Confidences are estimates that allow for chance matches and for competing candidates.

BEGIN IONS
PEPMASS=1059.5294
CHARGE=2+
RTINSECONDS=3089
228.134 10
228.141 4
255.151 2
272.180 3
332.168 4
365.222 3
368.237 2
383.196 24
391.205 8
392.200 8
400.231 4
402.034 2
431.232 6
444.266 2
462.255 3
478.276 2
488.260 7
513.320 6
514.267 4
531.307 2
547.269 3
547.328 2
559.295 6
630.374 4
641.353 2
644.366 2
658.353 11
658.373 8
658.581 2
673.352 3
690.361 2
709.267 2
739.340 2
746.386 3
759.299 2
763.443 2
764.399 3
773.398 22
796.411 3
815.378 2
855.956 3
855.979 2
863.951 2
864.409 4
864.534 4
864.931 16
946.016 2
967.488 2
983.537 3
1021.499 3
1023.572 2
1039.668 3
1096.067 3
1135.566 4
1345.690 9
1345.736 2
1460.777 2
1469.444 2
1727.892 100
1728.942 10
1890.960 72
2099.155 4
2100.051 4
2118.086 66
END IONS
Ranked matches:
* [Carbamidomethyl]-GIYPAVDPLDSTSTMLQPR - fair, 75%
* something else - speculative, 25%
Peaks accounted for: 228.134: b2; 255.151: y2-NH3; 272.180: y2; 332.168: YPA internal; 383.196: PAVD internal; 391.205: b3; 400.231: y3; 431.232: YPAV internal; 488.260: b4; 513.320: y4; 559.295: b5; 630.374: a6; 644.366: y5; 658.353: b6; 673.352: y12++; 773.398: b7; 983.537: b9; 1135.566: y10; 1345.690: y12; 1727.892: y16; 1890.960: y17; 2118.086: prec

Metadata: The sample material stems from Arabidopsis thaliana. Experimental condition: material: seedlings; time: 10 days; extract: anti-GFP immunoprecipitation. Protein cleavage by trypsin. Acquired on timsTOF Pro with CID.